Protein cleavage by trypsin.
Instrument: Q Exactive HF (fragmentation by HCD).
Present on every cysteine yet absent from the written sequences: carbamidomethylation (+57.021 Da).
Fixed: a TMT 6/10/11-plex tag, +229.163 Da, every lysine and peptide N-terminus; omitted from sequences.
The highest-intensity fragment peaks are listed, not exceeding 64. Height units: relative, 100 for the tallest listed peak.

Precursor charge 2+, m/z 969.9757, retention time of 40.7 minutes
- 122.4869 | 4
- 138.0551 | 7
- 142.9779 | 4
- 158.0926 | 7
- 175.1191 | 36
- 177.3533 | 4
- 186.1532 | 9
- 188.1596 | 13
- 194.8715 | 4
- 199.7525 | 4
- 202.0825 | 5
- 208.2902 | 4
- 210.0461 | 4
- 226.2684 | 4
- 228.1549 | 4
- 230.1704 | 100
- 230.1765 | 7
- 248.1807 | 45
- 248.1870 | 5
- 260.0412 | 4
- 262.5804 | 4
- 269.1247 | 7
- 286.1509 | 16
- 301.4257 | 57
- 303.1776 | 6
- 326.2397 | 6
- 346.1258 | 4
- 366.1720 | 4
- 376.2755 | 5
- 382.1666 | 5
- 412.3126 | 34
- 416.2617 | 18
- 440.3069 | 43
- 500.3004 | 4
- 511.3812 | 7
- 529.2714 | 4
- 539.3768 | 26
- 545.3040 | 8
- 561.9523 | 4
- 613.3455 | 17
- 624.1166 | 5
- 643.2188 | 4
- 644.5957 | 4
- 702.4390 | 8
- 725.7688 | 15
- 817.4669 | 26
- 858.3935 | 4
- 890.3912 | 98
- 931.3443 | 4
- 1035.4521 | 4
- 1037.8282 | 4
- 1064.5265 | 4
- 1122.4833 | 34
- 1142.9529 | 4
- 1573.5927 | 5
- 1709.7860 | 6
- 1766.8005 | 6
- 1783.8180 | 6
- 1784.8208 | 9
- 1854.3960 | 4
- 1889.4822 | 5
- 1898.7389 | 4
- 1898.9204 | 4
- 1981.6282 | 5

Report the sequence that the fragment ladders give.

Given a precursor m/z of 969.9757 and a charge of 2+, the neutral mass equals 1937.937 Da.

y series from the C-terminal end, starting value H2O + H+ (19.018):
y1 175.1191: +156.1013 = R
y2 303.1776: +128.0585 = Q
y3 416.2617: +113.0841 = L/I
y4 545.3040: +129.0423 = E
y 1035.4521: +490.1481 = an unassigned stretch
y 1122.4833: +87.0312 = S
Last y ion to whole peptide (MH+): 816.46 = an unassigned stretch

Reading from the N-terminal end, the b series starts at a proton (1.007):
b2 440.3069: +439.2996 = a gap that may be L/I + P, after taking off the terminal +229.16 (this step gives no order)
b3 539.3768: +99.0699 = V
b4 702.4390: +163.0622 = Y
b5 817.4669: +115.0279 = D
b7 1064.5265: +247.0596 = a gap that may be C(+57.02) + S (this step gives no order)

Across the two ladders, b 1064.5265 to the complement of y 1035.4521: 160.03 = C(+57.02)
Across the two ladders, b 1064.5265 to the complement of y 545.3040: 330.12 = an unassigned stretch

Combined: [439.2996 Da]VYDSC[330.12 Da]ELQR. These steps give only the mass of each gap. Any L could be I.

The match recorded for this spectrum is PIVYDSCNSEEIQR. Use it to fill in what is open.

439.2996: [+229.1629]-PI, 439.300 by calculation
330.12: NSE, 330.118 by calculation
Peptide mass: 1937.936 Da (calculated).

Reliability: 0.99
Peak identities: 158.0926 -> y1-NH3; 175.1191 -> y1; 230.1704 -> whole tag; 286.1509 -> y2-NH3; 303.1776 -> y2; 346.1258 -> int(SEE); 412.3126 -> a2; 416.2617 -> y3; 440.3069 -> b2; 511.3812 -> a3; 539.3768 -> b3; 545.3040 -> y4; 702.4390 -> b4; 817.4669 -> b5; 858.3935 -> y7-NH3; 1035.4521 -> y8; 1064.5265 -> b7; 1122.4833 -> y9